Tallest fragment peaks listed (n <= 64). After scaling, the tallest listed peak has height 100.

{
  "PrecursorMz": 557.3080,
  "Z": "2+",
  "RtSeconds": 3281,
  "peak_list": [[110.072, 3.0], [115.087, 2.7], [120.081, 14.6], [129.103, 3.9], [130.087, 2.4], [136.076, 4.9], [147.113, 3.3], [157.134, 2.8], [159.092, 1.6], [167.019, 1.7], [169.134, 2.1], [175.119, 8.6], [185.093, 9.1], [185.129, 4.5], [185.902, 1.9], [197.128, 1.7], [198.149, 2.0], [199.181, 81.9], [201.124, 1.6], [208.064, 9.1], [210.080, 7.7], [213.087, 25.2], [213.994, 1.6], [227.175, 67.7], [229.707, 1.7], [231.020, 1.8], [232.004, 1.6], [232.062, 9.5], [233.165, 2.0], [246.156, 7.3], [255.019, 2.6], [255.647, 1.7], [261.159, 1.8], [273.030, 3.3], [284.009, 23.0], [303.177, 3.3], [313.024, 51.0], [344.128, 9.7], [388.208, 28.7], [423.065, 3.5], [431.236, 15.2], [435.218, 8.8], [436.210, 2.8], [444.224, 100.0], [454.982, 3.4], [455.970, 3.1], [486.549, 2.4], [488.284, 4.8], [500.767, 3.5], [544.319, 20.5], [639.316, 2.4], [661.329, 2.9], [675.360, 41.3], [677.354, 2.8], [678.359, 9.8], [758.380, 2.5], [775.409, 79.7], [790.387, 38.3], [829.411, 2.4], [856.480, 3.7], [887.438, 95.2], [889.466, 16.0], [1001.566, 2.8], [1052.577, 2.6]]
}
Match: ILPDMLQQR (0.99)
Theoretical neutral mass: 1112.6012 Da | Intensity explained: 60% | Bonds covered: 8 of 8 | Measured neutral mass: 1112.601 Da | Stretches of unproven order: none
Peak labels: 175.119 [y(1)], 185.093 [int(PD-CO)], 199.181 [a(2)], 213.087 [int(PD)], 227.175 [b(2)], 303.177 [y(2)], 344.128 [int(PDM)], 431.236 [y(3)], 435.218 [y(7)-H2O 2+], 444.224 [y(7) 2+], 500.767 [y(8) 2+], 544.319 [y(4)], 675.360 [y(5)], 790.387 [y(6)], 887.438 [y(7)]

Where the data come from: The sample under study is from Homo sapiens. The peptides come from proteins digested with trypsin. Fragmentation used: HCD.